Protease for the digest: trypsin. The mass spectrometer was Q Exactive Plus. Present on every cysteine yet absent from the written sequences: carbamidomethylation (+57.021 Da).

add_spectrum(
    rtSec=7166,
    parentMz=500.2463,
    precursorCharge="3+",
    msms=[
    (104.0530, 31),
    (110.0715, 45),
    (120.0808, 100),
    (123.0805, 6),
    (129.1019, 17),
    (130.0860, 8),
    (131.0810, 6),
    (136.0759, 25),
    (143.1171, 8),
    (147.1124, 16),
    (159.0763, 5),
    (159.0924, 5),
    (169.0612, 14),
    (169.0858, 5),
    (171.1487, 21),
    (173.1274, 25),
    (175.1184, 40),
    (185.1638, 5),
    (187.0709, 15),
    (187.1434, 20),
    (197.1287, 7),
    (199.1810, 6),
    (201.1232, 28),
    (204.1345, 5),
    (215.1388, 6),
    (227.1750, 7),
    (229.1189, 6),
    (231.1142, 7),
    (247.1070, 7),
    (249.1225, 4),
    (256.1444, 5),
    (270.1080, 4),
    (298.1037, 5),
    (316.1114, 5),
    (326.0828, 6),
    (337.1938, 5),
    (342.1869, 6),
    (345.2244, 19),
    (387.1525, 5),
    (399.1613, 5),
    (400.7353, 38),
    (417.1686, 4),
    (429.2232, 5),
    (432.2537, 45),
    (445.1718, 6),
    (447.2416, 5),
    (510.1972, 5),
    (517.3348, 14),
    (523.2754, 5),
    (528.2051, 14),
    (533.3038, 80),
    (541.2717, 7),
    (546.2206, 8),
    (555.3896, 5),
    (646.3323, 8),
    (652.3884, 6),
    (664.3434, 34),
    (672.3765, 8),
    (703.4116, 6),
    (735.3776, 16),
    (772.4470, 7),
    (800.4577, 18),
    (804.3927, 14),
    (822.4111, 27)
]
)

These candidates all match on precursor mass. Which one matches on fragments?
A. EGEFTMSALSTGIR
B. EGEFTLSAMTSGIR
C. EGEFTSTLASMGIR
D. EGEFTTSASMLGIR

Answer: B
Count of matched b and y ions: 5 for A, 9 for B, 4 for C and 4 for D.

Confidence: 0.99
Peak identities: 120.0808 is Imm-F; 533.3038 is y5; 432.2537 is y4; 175.1184 is y1; 664.3434 is y6; 104.0530 is Imm-M; 201.1232 is internal LS; 822.4111 is y8; 173.1274 is internal LS-28; 187.1434 is internal TL-28; 345.2244 is y3; 735.3776 is y7; 187.0709 is b2; 169.0612 is b2-18; 804.3927 is y8-18; 646.3323 is y6-18; 546.2206 is b5-18; 197.1287 is internal TL-18; 231.1142 is internal FT-18; 215.1388 is internal TL; 445.1718 is b4-18; 298.1037 is b3-18; 316.1114 is b3; 159.0763 is a2; 249.1225 is internal FT